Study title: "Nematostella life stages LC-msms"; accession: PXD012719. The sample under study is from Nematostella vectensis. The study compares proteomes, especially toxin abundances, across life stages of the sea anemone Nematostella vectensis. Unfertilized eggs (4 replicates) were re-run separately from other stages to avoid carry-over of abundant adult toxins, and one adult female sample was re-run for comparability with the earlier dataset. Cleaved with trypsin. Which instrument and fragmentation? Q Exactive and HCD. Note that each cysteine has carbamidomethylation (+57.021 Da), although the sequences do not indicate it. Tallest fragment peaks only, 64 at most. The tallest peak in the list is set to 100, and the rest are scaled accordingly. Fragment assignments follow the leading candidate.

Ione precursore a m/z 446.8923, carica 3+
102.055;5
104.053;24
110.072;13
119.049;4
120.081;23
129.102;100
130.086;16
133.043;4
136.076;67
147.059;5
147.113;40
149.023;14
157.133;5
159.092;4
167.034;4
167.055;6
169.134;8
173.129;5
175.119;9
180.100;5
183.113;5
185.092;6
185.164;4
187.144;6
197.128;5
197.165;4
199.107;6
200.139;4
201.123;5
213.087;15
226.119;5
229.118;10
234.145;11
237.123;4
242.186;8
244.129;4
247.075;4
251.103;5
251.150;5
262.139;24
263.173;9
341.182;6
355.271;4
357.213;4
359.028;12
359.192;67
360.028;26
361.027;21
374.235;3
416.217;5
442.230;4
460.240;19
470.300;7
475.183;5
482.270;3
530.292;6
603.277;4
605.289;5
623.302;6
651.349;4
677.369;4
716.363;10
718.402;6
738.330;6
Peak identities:
147.113: y1 +K
262.139: y2 +D
359.192: y3 +P
180.100: y3++
460.240: y4 +T
623.302: y5 +Y
738.330: y6 +D
242.186: b2 +LK
355.271: b3 +I
470.300: b4 +D
716.363: b6 +MD
129.102: y1-H2O
130.086: y1-NH3
244.129: y2-H2O
341.182: y3-H2O
442.230: y4-H2O
605.289: y5-H2O
169.134: b3-H2O++
185.092: internal PD-CO
199.107: internal TP
201.123: internal ID-CO
213.087: internal PD
229.118: internal ID
247.075: internal DM
357.213: internal KID
475.183: internal IDMD
104.053: immonium M
136.076: immonium Y
Peptide call: LKIDMDYTPDK (0.99)
Modified residues: none | Theoretical neutral mass: 1337.6537 Da | Precursor mass error: +1.0 ppm | Explained intensity: 65% | Cleavages seen: 9 of 10 | Measured neutral mass: 1337.655 Da